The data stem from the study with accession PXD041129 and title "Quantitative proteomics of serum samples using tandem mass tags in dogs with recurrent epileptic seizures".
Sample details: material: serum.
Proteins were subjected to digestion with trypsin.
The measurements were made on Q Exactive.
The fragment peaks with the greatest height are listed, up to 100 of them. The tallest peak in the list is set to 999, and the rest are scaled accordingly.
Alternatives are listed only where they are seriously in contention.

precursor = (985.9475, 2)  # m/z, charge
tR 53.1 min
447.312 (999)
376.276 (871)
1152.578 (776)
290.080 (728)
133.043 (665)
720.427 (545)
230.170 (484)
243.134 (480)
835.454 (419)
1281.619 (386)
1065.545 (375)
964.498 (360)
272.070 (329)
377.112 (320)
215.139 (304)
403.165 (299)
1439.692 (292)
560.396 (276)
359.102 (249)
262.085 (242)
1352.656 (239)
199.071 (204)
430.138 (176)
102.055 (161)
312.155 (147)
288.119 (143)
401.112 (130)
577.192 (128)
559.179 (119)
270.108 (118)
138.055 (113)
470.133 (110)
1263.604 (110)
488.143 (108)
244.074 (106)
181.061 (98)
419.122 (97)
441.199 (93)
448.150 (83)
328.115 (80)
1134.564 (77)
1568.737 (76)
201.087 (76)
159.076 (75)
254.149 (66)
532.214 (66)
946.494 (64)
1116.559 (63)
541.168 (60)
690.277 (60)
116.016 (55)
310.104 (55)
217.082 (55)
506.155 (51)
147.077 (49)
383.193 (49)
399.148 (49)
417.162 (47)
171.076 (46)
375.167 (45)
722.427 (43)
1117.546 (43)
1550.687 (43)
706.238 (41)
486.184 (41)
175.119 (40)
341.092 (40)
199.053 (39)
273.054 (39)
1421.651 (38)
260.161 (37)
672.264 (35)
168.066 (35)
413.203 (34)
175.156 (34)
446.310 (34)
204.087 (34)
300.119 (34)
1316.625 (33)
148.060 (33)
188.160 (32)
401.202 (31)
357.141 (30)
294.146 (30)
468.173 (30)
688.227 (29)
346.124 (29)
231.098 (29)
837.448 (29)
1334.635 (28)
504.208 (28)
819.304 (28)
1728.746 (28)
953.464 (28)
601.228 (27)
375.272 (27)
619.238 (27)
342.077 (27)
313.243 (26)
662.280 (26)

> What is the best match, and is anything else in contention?
IEC(cam)ESAESTEDC(cam)IAK(tmt) 99%

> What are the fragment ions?
- 376.276: y1 +K(tmt)
- 447.312: y2 +A
- 560.396: y3 +I
- 720.427: y4 +C(cam)
- 835.454: y5 +D
- 964.498: y6 +E
- 1065.545: y7 +T
- 1152.578: y8 +S
- 1281.619: y9 +E
- 1352.656: y10 +A
- 1439.692: y11 +S
- 1568.737: y12 +E
- 1728.746: y13 +C(cam)
- 243.134: b2 +IE
- 403.165: b3 +C(cam)
- 619.238: b5 +ES
- 690.277: b6 +A
- 946.494: y6-H2O
- 1134.564: y8-H2O
- 1263.604: y9-H2O
- 1334.635: y10-H2O
- 601.228: b5-H2O
- 672.264: b6-H2O
- 215.139: a2
- 375.167: a3
- 662.280: a6
- 159.076: internal SA
- 199.071: internal ES-H2O
- 201.087: internal AE
- 217.082: internal ES
- 231.098: internal TE
- 262.085: internal EC(cam)-CO
- 270.108: internal ESA-H2O
- 272.070: internal EC(cam)-H2O
- 288.119: internal ESA
- 290.080: internal EC(cam)
- 328.115: internal TED-H2O
- 346.124: internal TED
- 359.102: internal C(cam)ES-H2O
- 377.112: internal C(cam)ES
- 401.112: internal EC(cam)E-H2O
- 417.162: internal ESAE
- 419.122: internal EC(cam)E
- 448.150: internal C(cam)ESA
- 506.155: internal EC(cam)ES
- 102.055: imm E
- 133.043: imm C(cam)
- 230.170: tag ion